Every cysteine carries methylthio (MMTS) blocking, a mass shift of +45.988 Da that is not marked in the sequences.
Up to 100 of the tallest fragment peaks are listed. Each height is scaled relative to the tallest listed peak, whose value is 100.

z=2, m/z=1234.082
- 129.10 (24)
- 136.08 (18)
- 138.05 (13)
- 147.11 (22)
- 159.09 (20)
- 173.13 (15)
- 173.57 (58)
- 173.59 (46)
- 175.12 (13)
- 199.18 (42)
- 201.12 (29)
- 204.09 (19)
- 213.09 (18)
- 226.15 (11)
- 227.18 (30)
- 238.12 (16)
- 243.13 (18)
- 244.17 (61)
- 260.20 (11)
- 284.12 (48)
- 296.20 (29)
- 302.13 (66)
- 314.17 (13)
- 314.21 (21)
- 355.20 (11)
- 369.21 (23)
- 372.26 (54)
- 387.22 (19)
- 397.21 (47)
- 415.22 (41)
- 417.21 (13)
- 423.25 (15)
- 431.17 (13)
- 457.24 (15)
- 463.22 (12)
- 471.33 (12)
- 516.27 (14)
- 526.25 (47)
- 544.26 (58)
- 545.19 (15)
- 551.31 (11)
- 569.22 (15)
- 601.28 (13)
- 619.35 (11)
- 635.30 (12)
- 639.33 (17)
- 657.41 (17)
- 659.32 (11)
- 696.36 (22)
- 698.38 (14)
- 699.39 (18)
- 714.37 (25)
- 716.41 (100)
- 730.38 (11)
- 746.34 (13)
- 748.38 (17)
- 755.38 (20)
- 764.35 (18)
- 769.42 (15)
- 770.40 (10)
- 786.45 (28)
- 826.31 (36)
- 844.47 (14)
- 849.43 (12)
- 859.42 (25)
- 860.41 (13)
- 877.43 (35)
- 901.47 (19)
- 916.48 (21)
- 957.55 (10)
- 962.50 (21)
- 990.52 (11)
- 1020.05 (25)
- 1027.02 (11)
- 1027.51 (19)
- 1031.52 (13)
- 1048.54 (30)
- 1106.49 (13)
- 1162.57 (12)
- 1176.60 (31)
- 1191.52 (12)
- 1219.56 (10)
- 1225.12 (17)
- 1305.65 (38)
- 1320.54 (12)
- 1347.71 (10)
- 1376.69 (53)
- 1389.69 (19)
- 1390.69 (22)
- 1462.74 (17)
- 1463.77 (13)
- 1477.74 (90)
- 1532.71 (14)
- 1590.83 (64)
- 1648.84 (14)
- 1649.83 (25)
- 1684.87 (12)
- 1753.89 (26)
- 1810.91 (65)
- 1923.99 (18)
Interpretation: LSCQPMLSVDDFQLQPPVTFR
Confidence in the match: good, 90%
Lower-ranked matches: -
Molecular formula: C109H171N27O32S3; Explained intensity: 11%; Backbone bonds with an ion: 9 of 20; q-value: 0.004; Source protein: Nucleoplasmin-3 (Npm3, Q9CPP0); Residues: 103-123; Organism: Mus musculus; Residues whose order the peaks leave open: L1-S2, C3-L7, S8-V9, D11-Q13, P17-F20
Identified fragments: 175.12: y1, 619.35: y5, 716.41: y6, 844.47: y7, 957.55: y8, 1347.71: y11, 1462.74: y12, 1648.84: y14, 201.12: b2, 699.39: y6-NH3, 173.13: a2, 1649.83: y14 iso1

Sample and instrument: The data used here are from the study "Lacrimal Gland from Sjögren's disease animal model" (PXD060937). The sample was prepared from Mus musculus. Conditions of this sample: material: lacrimal gland; strain: NOR/LtJ (NOD-derived); health: Sjögren's disease model (dry eye); time: 38 weeks of age; extract: urea lysate, S-Trap tryptic digest. Proteolysis was carried out with trypsin. Spectra from Orbitrap Fusion ETD, fragmentation method HCD.